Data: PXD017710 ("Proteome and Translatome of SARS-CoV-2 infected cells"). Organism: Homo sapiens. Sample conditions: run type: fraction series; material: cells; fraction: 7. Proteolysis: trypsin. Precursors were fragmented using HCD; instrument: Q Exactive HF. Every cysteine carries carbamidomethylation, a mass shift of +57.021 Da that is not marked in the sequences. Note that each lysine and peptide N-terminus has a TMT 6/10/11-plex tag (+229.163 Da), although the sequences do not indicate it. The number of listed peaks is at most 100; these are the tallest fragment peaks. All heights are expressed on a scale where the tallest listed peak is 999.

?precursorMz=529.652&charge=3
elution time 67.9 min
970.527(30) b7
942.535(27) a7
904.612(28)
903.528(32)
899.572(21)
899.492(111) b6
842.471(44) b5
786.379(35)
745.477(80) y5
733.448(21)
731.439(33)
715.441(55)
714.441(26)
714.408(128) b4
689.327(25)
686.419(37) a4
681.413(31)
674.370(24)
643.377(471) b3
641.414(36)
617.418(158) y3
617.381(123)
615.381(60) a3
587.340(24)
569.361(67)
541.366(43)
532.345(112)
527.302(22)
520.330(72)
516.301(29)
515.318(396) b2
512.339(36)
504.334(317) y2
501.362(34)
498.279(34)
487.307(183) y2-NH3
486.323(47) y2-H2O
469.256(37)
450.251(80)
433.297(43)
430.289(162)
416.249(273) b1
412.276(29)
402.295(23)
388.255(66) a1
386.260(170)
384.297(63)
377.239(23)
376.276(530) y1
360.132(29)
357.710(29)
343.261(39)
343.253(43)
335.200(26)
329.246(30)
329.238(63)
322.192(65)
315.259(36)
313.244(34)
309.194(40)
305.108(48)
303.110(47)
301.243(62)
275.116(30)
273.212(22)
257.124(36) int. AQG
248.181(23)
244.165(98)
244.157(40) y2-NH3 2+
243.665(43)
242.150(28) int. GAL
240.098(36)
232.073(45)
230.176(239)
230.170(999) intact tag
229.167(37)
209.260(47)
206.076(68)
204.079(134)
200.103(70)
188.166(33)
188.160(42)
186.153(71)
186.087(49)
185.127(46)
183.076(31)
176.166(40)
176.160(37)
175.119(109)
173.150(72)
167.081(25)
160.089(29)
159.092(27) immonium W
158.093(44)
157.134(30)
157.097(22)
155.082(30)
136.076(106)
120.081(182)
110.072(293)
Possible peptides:
1. WVQAQGALQK, probability 99%
PTMs: only the fixed ones; Matched intensity: 48%; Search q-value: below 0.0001; Source protein: HAUS augmin-like complex subunit 5 (HAUS5, O94927); Position in protein: 621-630; Organism: Homo sapiens; Precursor neutral mass: 1585.934 Da